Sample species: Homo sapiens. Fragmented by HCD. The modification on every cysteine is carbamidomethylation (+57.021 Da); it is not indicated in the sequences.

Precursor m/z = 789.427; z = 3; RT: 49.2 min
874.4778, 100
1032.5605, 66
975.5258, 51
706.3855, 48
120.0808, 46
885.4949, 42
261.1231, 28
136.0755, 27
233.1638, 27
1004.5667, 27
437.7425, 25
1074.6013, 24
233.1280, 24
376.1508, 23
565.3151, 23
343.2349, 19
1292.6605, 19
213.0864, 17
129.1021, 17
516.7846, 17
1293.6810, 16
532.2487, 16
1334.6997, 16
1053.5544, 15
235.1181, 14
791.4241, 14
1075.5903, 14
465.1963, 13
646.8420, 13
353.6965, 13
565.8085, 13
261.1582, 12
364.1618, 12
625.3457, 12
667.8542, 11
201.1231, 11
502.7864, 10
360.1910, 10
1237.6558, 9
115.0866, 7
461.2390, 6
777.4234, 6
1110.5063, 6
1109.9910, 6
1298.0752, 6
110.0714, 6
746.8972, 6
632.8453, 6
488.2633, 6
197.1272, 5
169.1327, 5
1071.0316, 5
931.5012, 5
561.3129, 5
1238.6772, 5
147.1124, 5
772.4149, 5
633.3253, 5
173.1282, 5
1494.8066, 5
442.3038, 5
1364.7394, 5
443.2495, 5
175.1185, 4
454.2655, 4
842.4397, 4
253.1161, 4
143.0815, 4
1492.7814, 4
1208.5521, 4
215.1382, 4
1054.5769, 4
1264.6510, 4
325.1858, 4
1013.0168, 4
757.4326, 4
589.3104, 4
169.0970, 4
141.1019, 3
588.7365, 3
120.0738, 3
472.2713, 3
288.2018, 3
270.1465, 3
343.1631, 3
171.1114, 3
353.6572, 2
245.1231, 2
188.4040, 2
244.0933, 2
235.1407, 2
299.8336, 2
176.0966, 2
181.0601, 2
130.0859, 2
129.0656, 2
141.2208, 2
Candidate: FLGSRPVQFPYVTPAPHEPVK (almost certain)
PTMs: none
Formula: C113H168N28O28
Calculated mass: 2365.2583 Da
Explained intensity: 76%
Protein: E3 ubiquitin-protein ligase MGRN1 (MGRN1, O60291)
Residues: 62-82
Protein's organism: Homo sapiens
Precursor neutral mass: 2365.259 Da
Peak labels: immonium H 110.0714, immonium F 120.0808, y1-H2O 129.1021, y1-NH3 130.0859, immonium Y 136.0755, int(PA-CO) 141.1019, y1 147.1124, int(PA) 169.0970, int(PV-CO) 169.1327, int(LG) 171.1114, int(VT-CO) 173.1282, int(PV) 197.1272, int(VT) 201.1231, int(PY-CO) 233.1280, a2 233.1638, int(PH) 235.1181, int(PY) 261.1231, b2 261.1582, int(TPA) 270.1465, int(PVQ) 325.1858, y3 343.2349, y6²⁺ 353.6965, int(PYV) 360.1910, int(PHE) 364.1618, y8²⁺ 437.7425, b8²⁺ 443.2495, y4-H2O 454.2655, int(PYVT) 461.2390, y4 472.2713, y9²⁺ 488.2633, b9²⁺ 516.7846, int(PAPHE) 532.2487, b5 561.3129, b10²⁺ 565.3151, b11²⁺ 646.8420, y12²⁺ 667.8542, y6 706.3855, b13²⁺ 746.8972, b7 757.4326, y7 777.4234, y8 874.4778, b8 885.4949, y9 975.5258, a9 1004.5667, b9 1032.5605, y19²⁺ 1053.5544, y10 1074.6013, y11 1237.6558, b11 1292.6605, y12 1334.6997, b13 1492.7814